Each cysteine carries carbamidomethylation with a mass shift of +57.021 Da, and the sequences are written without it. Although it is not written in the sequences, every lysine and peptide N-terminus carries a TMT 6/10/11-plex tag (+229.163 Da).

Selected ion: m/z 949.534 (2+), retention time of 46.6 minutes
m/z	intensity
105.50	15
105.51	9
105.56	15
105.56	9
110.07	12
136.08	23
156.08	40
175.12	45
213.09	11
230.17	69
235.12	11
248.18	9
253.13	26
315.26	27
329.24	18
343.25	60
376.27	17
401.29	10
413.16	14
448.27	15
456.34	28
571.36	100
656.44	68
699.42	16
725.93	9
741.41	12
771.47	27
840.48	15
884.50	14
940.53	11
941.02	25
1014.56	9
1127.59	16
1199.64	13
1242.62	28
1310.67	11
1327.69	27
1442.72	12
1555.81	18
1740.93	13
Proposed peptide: ILDQGQAGDN[Deamidated]VGVLLR - 99%
Bond coverage: 9 of 15
Observed mass: 1897.053 Da
Peak identities:
- 175.12: y1
- 401.29: y3
- 656.44: y6
- 771.47: y7
- 1014.56: y10
- 1199.64: y12
- 1327.69: y13
- 1442.72: y14
- 1555.81: y15
- 343.25: b1
- 456.34: b2
- 571.36: b3
- 699.42: b4
- 884.50: b6
- 1127.59: b9
- 1242.62: b10
- 1310.67: y13-NH3
- 315.26: a1
- 940.53: parent-H2O^2+
- 941.02: parent-NH3^2+
- 230.17: whole tag

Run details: Species: Oceanidesulfovibrio marinus. Experimental condition: run type: fraction series; strain: CS1; material: cells. Digest: trypsin. The mass spectrometer used was Q Exactive Plus, with HCD as the fragmentation method.